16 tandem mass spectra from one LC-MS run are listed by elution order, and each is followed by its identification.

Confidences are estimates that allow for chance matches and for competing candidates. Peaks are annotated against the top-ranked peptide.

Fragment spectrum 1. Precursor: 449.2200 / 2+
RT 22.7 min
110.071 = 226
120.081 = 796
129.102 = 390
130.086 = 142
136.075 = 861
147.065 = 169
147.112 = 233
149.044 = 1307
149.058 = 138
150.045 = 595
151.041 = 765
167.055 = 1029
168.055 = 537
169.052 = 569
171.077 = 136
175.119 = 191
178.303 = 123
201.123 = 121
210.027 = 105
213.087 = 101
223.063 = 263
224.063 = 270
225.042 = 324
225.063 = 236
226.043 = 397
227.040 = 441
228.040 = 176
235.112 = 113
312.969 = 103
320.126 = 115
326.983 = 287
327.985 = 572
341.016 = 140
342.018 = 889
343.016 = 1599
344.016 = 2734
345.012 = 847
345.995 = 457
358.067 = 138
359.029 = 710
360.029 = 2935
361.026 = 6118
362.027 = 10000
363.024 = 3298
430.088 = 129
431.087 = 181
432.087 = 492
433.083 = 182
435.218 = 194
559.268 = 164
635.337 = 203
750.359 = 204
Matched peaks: imm. F 120.081, y1-H2O 129.102, y1-NH3 130.086, y1 147.112, a2 235.112, y4 435.218, y6 635.337, y7 750.359
Leading candidate: FDSINSSK (probable)
Modifications: none; Formula: C38H60N10O15; Share of listed intensity explained: 5%

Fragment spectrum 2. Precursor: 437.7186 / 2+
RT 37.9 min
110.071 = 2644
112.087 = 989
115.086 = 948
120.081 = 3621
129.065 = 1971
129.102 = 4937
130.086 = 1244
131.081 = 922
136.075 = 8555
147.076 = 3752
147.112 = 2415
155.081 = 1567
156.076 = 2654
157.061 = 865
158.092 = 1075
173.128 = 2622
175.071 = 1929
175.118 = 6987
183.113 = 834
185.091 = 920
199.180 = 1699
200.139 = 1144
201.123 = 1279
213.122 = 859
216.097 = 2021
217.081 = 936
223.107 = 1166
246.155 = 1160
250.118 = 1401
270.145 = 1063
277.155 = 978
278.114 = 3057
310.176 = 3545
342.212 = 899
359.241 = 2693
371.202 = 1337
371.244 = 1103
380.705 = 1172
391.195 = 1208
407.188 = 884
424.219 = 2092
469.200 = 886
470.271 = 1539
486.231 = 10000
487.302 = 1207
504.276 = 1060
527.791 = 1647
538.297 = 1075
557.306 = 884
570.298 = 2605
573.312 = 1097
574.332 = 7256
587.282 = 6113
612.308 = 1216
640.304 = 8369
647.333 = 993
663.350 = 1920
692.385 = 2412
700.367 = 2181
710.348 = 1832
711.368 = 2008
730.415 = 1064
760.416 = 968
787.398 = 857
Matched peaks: y1-H2O 129.102, y1-NH3 130.086, imm. Y 136.075, a2 147.076, y1 147.112, b2-H2O 157.061, b2 175.071, b3-H2O 270.145, y2 310.176, internal LYN 391.195, y3 424.219, y4 587.282, y5 700.367, y6 787.398
Leading candidate: SSLYNYK (secure)
Modifications: none; Formula: C40H59N9O13; Share of listed intensity explained: 29%

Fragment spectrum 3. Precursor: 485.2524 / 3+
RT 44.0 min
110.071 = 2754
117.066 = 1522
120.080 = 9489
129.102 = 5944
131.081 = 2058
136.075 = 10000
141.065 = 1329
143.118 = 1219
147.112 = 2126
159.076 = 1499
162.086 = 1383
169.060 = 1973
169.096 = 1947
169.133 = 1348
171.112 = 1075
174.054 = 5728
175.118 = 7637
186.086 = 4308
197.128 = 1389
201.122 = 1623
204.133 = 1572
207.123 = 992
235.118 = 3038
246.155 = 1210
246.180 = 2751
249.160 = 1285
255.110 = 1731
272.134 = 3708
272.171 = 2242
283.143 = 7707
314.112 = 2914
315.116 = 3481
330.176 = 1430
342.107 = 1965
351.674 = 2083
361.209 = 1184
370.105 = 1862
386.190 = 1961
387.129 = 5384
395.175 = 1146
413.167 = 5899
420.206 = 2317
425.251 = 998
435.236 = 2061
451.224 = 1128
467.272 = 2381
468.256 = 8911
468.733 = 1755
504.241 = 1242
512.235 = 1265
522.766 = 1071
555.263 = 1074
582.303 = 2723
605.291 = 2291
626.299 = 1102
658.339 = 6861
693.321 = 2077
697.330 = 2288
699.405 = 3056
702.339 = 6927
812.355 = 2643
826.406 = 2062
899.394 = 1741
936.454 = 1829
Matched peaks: imm. H 110.071, imm. F 120.080, y1 175.118, y2 246.155, y6²⁺ 351.674, y7²⁺ 420.206, y8²⁺ 468.733, y4 504.241, y5 605.291, y6 702.339, y8 936.454
Leading candidate: KIEFPHPTEEAR (secure)
Modifications: none; Formula: C65H100N18O20; Share of listed intensity explained: 22%
Likely interfering peptide: ASDDFYPR, charge 2, m/z 485.72; its peaks: b2 159.076, y2 272.171, y3 435.236, y4 582.303, y5 697.330, y6 812.355, y7 899.394

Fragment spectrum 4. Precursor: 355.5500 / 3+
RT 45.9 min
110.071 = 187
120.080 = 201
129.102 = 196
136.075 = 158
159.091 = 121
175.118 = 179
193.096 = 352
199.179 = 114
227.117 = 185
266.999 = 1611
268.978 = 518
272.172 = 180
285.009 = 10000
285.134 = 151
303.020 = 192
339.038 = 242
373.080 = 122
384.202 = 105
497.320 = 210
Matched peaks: imm. H 110.071, imm. F 120.080, y1 175.118, y2 272.172, b2 285.134, b3 384.202, y4 497.320
Leading candidate: FHVAIPKPR (probable)
Modifications: none; Formula: C51H81N15O10; Share of listed intensity explained: 8%

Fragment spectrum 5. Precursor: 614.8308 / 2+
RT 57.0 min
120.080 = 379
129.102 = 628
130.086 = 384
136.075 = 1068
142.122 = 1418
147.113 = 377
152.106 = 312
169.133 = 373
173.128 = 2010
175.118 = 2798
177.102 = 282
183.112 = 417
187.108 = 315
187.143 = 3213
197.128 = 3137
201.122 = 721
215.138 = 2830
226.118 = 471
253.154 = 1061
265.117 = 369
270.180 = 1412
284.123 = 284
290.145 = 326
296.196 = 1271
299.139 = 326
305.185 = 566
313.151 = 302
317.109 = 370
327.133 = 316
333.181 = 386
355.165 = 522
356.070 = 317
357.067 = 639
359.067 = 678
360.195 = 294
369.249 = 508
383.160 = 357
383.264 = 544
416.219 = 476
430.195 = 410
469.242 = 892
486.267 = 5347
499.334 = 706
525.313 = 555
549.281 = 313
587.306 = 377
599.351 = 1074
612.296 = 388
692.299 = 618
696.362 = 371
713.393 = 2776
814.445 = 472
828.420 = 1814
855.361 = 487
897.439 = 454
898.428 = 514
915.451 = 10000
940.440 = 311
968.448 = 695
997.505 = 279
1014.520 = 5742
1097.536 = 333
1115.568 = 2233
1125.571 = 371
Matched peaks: internal TV-CO 173.128, y1 175.118, internal TV-H2O 183.112, internal VS 187.108, a2 187.143, b2-H2O 197.128, internal TV 201.122, b2 215.138, y2 290.145, b3-H2O 296.196, internal SDN 317.109, internal SDNL 430.195, y4-NH3 469.242, y4 486.267, y10-H2O²⁺ 549.281, y5 599.351, b6-H2O 612.296, y6-NH3 696.362, y6 713.393, y7 828.420, y8-H2O 897.439, y8-NH3 898.428, y8 915.451, y9 1014.520, y10 1115.568
Leading candidate: ITVSDNLPVDR (secure)
Modifications: none; Formula: C52H89N15O19; Share of listed intensity explained: 71%

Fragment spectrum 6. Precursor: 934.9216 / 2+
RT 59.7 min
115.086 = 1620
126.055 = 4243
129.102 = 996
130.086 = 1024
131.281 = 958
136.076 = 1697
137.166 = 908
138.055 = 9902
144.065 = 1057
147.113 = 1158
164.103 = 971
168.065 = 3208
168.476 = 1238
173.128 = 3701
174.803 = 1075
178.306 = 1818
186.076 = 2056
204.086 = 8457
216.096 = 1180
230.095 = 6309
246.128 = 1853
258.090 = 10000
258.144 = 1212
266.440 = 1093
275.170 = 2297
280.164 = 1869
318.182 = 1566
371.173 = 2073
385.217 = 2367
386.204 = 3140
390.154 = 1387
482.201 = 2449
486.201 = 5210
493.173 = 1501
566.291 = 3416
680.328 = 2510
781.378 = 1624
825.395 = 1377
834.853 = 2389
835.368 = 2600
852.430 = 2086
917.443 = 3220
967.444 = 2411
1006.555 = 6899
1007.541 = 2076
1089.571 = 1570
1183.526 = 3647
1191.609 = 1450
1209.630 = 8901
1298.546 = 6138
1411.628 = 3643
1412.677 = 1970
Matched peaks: y1-H2O 129.102, y1-NH3 130.086, imm. Y 136.076, y1 147.113, a2 173.128, y2-NH3 258.144, y2 275.170, b3-H2O 280.164, internal LPC(+57.02) 371.173, y3-H2O 385.217, y3-NH3 386.204, internal PC(+57.02)LD 486.201, y4 566.291, y5 680.328, y6 781.378, y14²⁺ 834.853, y7 852.430, y8 967.444, y10 1183.526, y11 1298.546, y12 1411.628
Leading candidate: SLPC(+57.02)LDSEDATNYQQK (secure)
Modifications: carbamidomethylation on C4; Formula: C77H121N21O31S; Share of listed intensity explained: 37%

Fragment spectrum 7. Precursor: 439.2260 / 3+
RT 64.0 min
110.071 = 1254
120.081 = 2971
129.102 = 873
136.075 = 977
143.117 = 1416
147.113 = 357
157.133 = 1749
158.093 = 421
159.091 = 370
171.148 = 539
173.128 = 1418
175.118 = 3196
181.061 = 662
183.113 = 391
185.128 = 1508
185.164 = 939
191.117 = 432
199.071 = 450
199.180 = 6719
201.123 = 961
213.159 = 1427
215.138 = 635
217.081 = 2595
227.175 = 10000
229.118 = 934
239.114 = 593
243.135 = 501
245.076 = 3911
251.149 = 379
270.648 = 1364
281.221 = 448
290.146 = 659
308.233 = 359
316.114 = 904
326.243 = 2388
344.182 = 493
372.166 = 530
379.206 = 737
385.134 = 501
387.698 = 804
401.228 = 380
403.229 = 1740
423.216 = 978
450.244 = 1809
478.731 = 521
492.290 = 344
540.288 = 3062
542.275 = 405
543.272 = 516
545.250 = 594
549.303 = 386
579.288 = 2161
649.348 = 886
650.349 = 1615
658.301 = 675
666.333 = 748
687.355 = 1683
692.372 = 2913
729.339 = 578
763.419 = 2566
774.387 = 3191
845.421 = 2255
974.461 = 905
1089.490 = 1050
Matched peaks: imm. H 110.071, imm. F 120.081, y1-NH3 158.093, y1 175.118, a2 199.180, internal ID-CO 201.123, internal DE-CO 217.081, b2 227.175, internal ID 229.118, internal DE 245.076, internal HL 251.149, y4²⁺ 270.648, y2 290.146, internal DEA 316.114, y5²⁺ 344.182, internal SFH 372.166, y6²⁺ 387.698, y3 403.229, y7²⁺ 423.216, y8-H2O²⁺ 478.731, y4 540.288, b5 542.275, y9²⁺ 545.250, y5 687.355, y6 774.387, y7 845.421, y8 974.461, y9 1089.490
Leading candidate: IIDEASFHLDR (secure)
Modifications: none; Formula: C58H90N16O19; Share of listed intensity explained: 61%

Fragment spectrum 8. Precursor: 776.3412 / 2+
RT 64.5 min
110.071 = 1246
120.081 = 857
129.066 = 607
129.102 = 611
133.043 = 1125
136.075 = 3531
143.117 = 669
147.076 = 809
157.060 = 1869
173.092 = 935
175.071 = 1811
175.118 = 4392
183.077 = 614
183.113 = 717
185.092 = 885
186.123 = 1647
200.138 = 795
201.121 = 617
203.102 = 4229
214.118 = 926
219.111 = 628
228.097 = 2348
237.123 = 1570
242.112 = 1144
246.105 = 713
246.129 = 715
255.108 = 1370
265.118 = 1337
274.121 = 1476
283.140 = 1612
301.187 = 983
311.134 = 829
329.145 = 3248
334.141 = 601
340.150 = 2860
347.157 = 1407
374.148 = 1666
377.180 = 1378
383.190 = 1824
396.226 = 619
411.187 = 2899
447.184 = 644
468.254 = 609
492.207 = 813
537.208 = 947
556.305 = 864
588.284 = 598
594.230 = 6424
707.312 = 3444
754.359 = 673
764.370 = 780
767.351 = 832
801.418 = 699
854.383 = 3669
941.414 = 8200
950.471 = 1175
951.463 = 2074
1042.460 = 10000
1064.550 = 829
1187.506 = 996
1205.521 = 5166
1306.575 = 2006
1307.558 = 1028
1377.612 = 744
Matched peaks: imm. F 120.081, imm. C(cam) 133.043, imm. Y 136.075, a2 147.076, b2-H2O 157.060, internal AT 173.092, b2 175.071, y1 175.118, b3-H2O 228.097, internal TY-CO 237.123, b3 246.105, internal TY 265.118, b4-H2O 329.145, b4 347.157, y3 377.180, b5-H2O 492.207, y4 537.208, y5 594.230, y6 707.312, y7 854.383, y8 941.414, y9 1042.460, y10-H2O 1187.506, y10 1205.521, y11 1306.575, y12 1377.612
Leading candidate: SSATYTSFIGC(+57.02)SDR (secure)
Modifications: carbamidomethylation on C11; Formula: C64H98N18O25S; Share of listed intensity explained: 62%

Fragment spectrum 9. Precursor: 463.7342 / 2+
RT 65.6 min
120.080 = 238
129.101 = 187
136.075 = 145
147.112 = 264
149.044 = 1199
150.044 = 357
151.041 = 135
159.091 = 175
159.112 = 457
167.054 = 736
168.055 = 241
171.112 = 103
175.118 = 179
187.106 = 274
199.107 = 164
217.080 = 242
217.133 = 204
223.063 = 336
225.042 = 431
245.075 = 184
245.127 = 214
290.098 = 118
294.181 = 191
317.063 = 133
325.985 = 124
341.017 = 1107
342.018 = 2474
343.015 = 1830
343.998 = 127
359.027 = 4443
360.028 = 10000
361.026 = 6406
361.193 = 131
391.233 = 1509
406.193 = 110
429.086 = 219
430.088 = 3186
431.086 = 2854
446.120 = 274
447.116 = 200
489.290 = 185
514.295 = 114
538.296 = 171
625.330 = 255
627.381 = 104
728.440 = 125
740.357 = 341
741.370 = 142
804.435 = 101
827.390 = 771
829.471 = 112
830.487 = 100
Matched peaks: imm. F 120.080, y1-H2O 129.101, y1 147.112, a2 159.112, b2 187.106, y2 294.181, y3 391.233, y4 538.296, y5 625.330, y6 740.357, y7 827.390
Leading candidate: VSDSFPFK (probable)
Modifications: none; Formula: C44H63N9O13; Share of listed intensity explained: 10%

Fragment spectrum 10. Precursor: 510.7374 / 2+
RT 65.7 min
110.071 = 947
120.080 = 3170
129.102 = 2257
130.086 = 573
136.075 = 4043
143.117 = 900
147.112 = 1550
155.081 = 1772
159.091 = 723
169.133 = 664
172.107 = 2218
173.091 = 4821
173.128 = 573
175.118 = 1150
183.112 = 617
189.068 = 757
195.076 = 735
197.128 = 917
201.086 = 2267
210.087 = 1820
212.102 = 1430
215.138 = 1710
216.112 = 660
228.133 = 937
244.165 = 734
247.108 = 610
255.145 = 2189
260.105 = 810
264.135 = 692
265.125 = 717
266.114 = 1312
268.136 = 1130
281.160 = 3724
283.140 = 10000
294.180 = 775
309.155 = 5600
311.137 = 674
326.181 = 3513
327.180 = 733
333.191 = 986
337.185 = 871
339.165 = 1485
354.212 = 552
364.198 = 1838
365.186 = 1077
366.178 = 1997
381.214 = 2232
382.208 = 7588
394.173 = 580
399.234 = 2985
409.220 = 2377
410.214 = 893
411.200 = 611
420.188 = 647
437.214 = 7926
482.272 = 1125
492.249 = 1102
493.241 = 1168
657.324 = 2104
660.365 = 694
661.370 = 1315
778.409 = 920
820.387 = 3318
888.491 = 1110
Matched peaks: imm. F 120.080, y1-H2O 129.102, y1-NH3 130.086, imm. Y 136.075, y1 147.112, a2 173.091, b2 201.086, y2 294.180, y3 381.214, y4-H2O 492.249, y5 657.324, y6 820.387
Leading candidate: AEYFESFK (secure)
Modifications: none; Formula: C49H65N9O15; Share of listed intensity explained: 24%; Source protein: Endoglucanase 8 (CEL1, Q9CAC1)

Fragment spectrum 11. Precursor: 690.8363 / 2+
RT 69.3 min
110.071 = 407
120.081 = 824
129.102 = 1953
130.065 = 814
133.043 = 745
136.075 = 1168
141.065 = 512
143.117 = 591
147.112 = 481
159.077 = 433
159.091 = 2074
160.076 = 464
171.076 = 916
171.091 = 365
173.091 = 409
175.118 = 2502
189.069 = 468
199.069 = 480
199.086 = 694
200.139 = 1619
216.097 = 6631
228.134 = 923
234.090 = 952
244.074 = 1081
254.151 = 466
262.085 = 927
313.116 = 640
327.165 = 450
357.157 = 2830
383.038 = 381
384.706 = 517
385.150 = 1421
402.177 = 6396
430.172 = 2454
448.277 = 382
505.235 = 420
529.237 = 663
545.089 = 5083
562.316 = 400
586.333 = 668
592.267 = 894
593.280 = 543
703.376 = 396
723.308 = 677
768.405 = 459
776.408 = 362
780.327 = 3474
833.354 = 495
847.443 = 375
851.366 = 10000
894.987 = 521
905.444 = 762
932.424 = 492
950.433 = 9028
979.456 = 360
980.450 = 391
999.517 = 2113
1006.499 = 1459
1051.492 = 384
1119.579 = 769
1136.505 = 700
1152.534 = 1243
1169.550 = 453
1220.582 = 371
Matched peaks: y1-H2O 129.102, a1 133.043, y1 147.112, a2 234.090, b2-H2O 244.074, b2 262.085, b3-H2O 357.157, y4 448.277, y5 562.316, y8 905.444, y9 1006.499, y10 1119.579
Leading candidate: C(+57.02)TITDVENTLSK (probable)
Modifications: carbamidomethylation on C1; Formula: C56H97N15O23S; Share of listed intensity explained: 14%

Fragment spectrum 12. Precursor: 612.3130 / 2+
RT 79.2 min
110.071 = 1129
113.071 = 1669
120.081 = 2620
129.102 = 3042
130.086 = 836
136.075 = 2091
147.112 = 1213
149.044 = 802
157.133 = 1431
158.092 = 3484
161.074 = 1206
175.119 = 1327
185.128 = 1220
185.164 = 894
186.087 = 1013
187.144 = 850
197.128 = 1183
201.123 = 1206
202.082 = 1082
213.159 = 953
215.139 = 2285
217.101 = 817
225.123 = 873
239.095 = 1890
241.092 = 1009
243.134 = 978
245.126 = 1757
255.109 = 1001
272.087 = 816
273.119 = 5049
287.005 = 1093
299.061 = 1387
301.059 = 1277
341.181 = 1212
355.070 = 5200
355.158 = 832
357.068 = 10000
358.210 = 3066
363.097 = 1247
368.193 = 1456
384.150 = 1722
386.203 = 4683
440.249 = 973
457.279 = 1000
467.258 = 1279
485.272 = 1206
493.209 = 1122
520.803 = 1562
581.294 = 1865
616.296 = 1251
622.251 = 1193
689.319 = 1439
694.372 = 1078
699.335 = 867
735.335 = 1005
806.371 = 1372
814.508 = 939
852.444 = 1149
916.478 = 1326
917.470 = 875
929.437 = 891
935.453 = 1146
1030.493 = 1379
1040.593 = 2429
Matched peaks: imm. F 120.081, y1-H2O 129.102, y1-NH3 130.086, y1 147.112, a2 215.139, b2-H2O 225.123, b2 243.134, y5 581.294, y6 694.372, y8 852.444
Leading candidate: ELESAIADFTK (probable)
Modifications: none; Formula: C54H86N12O20; Share of listed intensity explained: 15%
Likely interfering peptide: KVPFISEDIALEC(+57.02)EGK, charge 3, m/z 612.31; its peaks: y4 493.209, y5 622.251, y6 735.335, y7 806.371, b8 916.478

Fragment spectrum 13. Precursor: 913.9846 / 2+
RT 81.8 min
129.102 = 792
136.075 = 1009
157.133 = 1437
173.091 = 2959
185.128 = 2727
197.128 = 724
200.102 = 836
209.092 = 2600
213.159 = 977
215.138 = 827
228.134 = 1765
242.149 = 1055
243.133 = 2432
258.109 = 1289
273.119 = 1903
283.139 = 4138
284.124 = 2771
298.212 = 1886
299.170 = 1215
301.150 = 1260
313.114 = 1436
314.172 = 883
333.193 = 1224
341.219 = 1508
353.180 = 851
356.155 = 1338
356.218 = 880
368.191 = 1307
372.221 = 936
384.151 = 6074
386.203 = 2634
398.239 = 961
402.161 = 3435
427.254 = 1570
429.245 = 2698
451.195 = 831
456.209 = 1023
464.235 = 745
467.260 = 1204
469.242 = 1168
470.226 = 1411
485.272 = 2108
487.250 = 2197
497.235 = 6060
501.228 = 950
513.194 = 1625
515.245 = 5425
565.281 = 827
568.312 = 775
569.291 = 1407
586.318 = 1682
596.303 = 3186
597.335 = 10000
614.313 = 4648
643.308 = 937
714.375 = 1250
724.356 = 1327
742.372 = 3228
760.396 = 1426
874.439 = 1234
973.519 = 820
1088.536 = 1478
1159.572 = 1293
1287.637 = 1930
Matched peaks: y1-H2O 129.102, imm. Y 136.075, a2 157.133, b2 185.128, internal GAA 200.102, internal LGA 242.149, internal AAD 258.109, internal GPAG 283.139, b3 298.212, internal LLE 356.218, y4 372.221, b4 427.254, y5 429.245, y7 597.335, y8 760.396, y9 874.439, y11 1088.536, y12 1159.572, y14 1287.637
Leading candidate: ALLELGAADVNYPAGPAGK (secure)
Modifications: none; Formula: C82H131N21O26; Share of listed intensity explained: 31%

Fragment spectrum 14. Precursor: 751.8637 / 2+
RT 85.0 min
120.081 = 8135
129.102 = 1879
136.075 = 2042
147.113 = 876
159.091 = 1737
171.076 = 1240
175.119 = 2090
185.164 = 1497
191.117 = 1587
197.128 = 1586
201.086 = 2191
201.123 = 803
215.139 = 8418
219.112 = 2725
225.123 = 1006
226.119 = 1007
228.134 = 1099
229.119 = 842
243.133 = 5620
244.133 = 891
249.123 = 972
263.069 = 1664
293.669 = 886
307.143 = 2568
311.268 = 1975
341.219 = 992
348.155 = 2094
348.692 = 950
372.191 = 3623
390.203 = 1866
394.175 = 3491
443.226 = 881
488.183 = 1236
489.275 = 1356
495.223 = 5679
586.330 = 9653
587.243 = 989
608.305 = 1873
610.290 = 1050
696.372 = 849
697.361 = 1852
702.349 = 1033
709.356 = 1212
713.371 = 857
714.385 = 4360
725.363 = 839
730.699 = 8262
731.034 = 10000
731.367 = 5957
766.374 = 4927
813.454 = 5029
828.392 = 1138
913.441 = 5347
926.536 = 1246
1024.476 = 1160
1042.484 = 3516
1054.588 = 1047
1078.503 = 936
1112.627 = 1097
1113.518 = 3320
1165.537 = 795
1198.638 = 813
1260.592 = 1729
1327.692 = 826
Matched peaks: imm. F 120.081, y1-H2O 129.102, y1 147.113, internal FA-CO 191.117, internal AE 201.086, a2 215.139, internal FA 219.112, b2-H2O 225.123, b2 243.133, y2 307.143, internal FAE 348.155, b3-H2O 372.191, b3 390.203, y3 394.175, b4-H2O 443.226, y4 495.223, y5 608.305, y6 709.356, y7 766.374, y8 913.441, y9-H2O 1024.476, y9 1042.484, y10 1113.518, y11 1260.592
Leading candidate: ELFAEFGTITSC(+57.02)K (secure)
Modifications: carbamidomethylation on C12; Formula: C67H103N15O22S; Share of listed intensity explained: 48%

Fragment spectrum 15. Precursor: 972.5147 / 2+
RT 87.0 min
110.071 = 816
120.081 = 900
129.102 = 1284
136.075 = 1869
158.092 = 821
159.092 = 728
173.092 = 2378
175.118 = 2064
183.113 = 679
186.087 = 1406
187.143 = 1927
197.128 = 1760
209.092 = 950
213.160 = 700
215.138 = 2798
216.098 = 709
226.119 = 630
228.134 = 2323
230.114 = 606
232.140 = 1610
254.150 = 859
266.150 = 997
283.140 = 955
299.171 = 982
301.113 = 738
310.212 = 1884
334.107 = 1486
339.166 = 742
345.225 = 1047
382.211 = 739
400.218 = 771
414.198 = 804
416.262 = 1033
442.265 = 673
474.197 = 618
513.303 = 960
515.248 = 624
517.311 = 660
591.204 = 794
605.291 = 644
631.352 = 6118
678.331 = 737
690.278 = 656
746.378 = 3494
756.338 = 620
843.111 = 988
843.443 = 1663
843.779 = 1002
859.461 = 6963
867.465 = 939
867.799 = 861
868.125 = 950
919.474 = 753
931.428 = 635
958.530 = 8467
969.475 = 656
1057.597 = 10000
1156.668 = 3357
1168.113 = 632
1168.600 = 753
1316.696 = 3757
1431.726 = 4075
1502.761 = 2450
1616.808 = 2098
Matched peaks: y1-NH3 158.092, internal TA 173.092, y1 175.118, internal NA 186.087, a2 187.143, b2-H2O 197.128, internal VL 213.160, b2 215.138, internal NT 216.098, internal LN 228.134, y2 232.140, internal LNA 299.171, internal NAD 301.113, b3-H2O 310.212, y3 345.225, internal TLNA 400.218, internal LNAD 414.198, y4 416.262, b4 442.265, b5 513.303, y5 517.311, y6 631.352, y7 746.378, y8 859.461, y9 958.530, b9-NH3 969.475, y10 1057.597, y11 1156.668, y12 1316.696, y13 1431.726, y14 1502.761, y15 1616.808
Leading candidate: LTLNADC(+57.02)VVVLDNTALGR (secure)
Modifications: carbamidomethylation on C7; Formula: C82H142N24O28S; Share of listed intensity explained: 74%; Source protein: Tubulin gamma-1 chain (TUBG1, P38557)

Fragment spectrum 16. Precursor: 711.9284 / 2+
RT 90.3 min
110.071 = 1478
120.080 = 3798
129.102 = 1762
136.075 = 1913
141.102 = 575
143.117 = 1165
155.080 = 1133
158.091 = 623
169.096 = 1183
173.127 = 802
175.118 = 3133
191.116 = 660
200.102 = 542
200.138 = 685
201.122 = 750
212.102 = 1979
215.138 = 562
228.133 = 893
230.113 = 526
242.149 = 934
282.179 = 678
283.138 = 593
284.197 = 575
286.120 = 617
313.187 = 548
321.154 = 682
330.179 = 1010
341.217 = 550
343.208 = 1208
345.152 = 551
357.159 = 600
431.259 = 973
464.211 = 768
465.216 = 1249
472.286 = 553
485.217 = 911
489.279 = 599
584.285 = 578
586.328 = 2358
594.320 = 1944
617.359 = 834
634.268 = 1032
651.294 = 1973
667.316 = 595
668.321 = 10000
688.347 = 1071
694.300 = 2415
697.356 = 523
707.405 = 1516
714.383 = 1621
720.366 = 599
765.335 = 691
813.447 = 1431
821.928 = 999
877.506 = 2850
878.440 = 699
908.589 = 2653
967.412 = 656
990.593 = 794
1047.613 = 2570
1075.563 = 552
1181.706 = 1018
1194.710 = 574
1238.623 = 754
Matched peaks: y1-NH3 158.091, y1 175.118, b2 242.149, b3 313.187, y6-NH3²⁺ 341.217, y4 472.286, y8 908.589, y11 1181.706
Leading candidate: IQAAMPILLPSLR (probable)
Modifications: none; Formula: C65H115N17O16S; Share of listed intensity explained: 12%
Likely interfering peptide: ASAFGLGLIYGNIK, charge 2, m/z 712.40; its peaks: b3 230.113, y4 431.259, y5 594.320, y6 707.405, y8 877.506, y9 990.593, y10 1047.613

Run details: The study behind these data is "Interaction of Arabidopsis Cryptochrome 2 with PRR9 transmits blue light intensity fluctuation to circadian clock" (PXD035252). Sample organism: Arabidopsis thaliana. Two-week-old PRR9:PRR9-GFP seedlings, 5 h blue light; GFP-Trap immunoprecipitation, on-bead trypsin digestion; 20 cm EASY-Spray C18 nanoLC, 75 min gradient; Orbitrap Fusion Lumos DDA with HCD; Proteome Discoverer 2.4 with phosphorylation as variable modification. The sample was digested using trypsin. MS instrument: Orbitrap Fusion Lumos | fragmentation: HCD.